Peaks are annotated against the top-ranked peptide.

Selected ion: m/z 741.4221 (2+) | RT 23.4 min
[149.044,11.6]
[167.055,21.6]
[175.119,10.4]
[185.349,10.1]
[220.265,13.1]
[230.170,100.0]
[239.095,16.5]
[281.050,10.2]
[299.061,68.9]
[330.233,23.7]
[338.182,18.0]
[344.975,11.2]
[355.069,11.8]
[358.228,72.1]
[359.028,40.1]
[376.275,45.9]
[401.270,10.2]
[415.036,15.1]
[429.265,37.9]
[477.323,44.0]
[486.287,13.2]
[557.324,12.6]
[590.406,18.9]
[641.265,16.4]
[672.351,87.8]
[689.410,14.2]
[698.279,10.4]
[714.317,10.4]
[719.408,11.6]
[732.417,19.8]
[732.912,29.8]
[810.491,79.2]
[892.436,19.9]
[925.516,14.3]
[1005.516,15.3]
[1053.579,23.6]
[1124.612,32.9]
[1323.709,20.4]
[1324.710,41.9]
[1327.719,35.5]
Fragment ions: 376.28 (y1 +K(+229.16)), 477.32 (y2 +T), 590.41 (y3 +I), 810.49 (y5 +GY), 925.52 (y6 +D), 1053.58 (y8 +GA), 1124.61 (y9 +A), 358.23 (b1 +(+229.16)-Q), 429.27 (b2 +A), 486.29 (b3 +G), 557.32 (b4 +A), 672.35 (b5 +D), 892.44 (b7 +GY), 1005.52 (b8 +I), 330.23 (a1), 401.27 (a2), 732.42 (precursor-H2O++), 732.91 (precursor-NH3++), 230.17 (cleaved tag)
Proposed peptide: (+229.16)-QAGADGYITK(+229.16) (0.99)
PTMs: a TMT 6/10/11-plex tag on the N-terminus and a TMT 6/10/11-plex tag on K10
Bonds covered: 8 of 9
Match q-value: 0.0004
Source protein: Response regulator (DQK91_19400, A0A6P1ZAW0)
Position in protein: 96-105
Protein's organism: Oceanidesulfovibrio marinus
Measured neutral mass: 1480.830 Da

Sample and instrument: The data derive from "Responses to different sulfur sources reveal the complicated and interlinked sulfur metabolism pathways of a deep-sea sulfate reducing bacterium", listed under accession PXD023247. The sample material stems from Oceanidesulfovibrio marinus. Sample details: run type: fraction series; strain: CS1; material: cells. Proteolysis: trypsin. Precursors were fragmented using HCD; instrument: Q Exactive Plus.